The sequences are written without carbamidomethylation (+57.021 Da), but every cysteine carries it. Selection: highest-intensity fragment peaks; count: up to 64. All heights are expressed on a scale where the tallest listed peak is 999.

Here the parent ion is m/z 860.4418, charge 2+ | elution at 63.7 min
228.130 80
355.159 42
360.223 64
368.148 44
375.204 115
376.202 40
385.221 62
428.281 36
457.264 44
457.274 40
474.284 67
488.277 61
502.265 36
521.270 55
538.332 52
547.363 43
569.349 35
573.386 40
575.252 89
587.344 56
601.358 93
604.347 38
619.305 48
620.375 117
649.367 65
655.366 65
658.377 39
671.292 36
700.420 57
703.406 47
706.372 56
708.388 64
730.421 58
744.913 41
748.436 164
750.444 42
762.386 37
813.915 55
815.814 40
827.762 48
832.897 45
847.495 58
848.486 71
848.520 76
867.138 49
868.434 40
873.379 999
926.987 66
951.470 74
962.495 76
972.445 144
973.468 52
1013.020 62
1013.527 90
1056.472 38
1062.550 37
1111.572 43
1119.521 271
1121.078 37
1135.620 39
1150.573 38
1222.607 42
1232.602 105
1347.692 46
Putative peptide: VQFLLFVPSNPNCGK - confident
Modifications: only the fixed ones | Calculated monoisotopic mass: 1718.8814 Da | Matched intensity: 48% | Cleavages seen: 7 of 14 | Precursor neutral mass: 1718.869 Da | Stretches of unproven order: V1-Q2, P8-N10, P11-K15
Identified fragments: {"873.379": "y8", "1119.521": "y10", "748.436": "b6", "972.445": "y9", "375.204": "b3", "1232.602": "y11", "601.358": "b5", "575.252": "y5", "228.130": "b2", "360.223": "LFV internal", "488.277": "b4", "847.495": "b7", "730.421": "b6-H2O", "457.274": "LFVP internal"}

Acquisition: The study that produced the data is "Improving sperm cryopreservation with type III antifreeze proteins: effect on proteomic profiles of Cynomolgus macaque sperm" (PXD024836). The sample: organism: Macaca fascicularis; material: sperm. Digest: trypsin. Instrument used: timsTOF Pro.